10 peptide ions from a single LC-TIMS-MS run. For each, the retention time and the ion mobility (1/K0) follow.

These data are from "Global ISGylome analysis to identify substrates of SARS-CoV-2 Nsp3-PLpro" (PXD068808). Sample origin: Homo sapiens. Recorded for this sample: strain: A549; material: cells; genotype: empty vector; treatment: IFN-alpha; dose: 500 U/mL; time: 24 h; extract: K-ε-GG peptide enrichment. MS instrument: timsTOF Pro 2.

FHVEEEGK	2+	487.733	18.6	0.795
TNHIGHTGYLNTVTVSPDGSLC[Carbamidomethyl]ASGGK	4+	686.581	30.7	0.899
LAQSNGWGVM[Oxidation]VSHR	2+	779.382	29.1	1.039
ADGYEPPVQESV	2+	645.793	31.3	0.880
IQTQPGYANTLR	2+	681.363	26.2	0.934
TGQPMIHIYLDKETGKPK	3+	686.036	29.0	0.883
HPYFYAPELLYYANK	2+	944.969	42.9	1.106
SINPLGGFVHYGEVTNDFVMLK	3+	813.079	48.1	0.913
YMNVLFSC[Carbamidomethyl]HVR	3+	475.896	34.7	0.782
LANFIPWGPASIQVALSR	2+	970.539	52.1	1.129